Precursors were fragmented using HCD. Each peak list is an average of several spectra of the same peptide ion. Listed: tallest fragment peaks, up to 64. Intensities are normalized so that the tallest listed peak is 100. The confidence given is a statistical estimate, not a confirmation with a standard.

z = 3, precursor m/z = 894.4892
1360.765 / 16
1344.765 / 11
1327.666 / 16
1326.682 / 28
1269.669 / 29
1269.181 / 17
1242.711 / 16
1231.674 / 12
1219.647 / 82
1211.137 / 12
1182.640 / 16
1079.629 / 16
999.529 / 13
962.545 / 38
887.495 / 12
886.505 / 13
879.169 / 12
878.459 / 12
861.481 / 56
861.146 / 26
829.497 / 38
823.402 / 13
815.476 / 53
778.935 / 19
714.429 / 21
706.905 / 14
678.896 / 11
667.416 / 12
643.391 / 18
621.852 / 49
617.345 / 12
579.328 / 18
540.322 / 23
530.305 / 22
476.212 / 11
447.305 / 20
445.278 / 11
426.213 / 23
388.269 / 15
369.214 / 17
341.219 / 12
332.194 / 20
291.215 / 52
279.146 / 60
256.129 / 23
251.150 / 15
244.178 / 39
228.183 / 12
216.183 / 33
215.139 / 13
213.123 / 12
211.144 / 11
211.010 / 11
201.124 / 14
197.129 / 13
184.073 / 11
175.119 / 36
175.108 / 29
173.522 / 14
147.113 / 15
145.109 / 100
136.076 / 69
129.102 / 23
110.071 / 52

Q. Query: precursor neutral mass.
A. 2680.446 Da, the result of (m/z minus 1.00728) times 3.

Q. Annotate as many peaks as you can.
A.
  175.119 y1 +R
  530.305 y4 +QNL
  643.391 y5 +I
  714.429 y6 +A
  815.476 y7 +T
  962.545 y8 +F
  1182.640 y10 +GY
  1269.669 y11 +S
  1326.682 y12 +G
  1219.647 y22++
  244.178 b1 +(itraq4)-V
  1079.629 b9
  540.322 b9++
  1242.711 b10 +Y
  621.852 b10++
  706.905 b12++ +LG
  778.935 b14++ +SG
  878.459 y16-NH3++
  1211.137 y22-NH3++
  216.183 a1
  579.328 int. PPRID
  136.076 Y immonium
  145.109 tag ion
  1327.666 y12 iso1

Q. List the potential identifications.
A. (itraq4)-VPPRIDSGLYLGSGYFTAIQNLR [0.99]